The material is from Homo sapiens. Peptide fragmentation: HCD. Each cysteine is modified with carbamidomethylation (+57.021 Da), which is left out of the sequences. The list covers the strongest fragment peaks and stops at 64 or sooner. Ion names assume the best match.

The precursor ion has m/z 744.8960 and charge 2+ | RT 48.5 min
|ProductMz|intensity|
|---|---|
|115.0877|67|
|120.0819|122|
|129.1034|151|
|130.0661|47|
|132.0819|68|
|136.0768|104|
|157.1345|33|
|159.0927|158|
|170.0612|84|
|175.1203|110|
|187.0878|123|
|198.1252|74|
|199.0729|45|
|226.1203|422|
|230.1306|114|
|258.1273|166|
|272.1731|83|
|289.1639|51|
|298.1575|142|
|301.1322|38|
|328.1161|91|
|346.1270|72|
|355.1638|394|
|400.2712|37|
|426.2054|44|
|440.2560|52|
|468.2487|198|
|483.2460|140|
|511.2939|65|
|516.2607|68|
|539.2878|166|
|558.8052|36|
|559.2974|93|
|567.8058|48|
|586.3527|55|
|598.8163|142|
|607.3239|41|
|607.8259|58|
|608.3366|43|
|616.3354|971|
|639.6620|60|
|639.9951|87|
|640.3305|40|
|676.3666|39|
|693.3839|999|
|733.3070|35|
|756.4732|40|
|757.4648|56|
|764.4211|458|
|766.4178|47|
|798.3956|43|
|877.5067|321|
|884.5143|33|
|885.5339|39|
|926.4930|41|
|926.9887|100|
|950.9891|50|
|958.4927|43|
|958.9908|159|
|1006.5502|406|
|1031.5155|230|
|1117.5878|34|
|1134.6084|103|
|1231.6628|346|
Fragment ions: [(175.12, "y1"), (289.16, "y2"), (483.25, "y4"), (693.38, "y6"), (764.42, "y7"), (877.51, "y8"), (1134.61, "y10"), (567.81, "y10^2"), (1231.66, "y11"), (616.34, "y11^2"), (258.13, "b2"), (1006.55, "b9"), (1117.59, "y10-NH3"), (558.81, "y10-H2O^2"), (559.30, "y10-NH3^2"), (607.32, "y11-H2O^2"), (607.83, "y11-NH3^2"), (230.13, "a2"), (198.13, "internal-PQ-CO"), (226.12, "internal-PQ"), (355.16, "internal-PQE"), (468.25, "internal-PQEL"), (539.29, "internal-PQELA"), (159.09, "W immonium")]
Sequence: AWPQELAPIGHNR (98%)
Modified residues: none | Elemental formula: C67H101N21O18 | Mass error: +9.5 ppm | Protein's organism: Homo sapiens | Neutral mass: 1487.777 Da | Residues whose order the peaks leave open: A1-W2, Q4-E5, P8-I9, G10-H11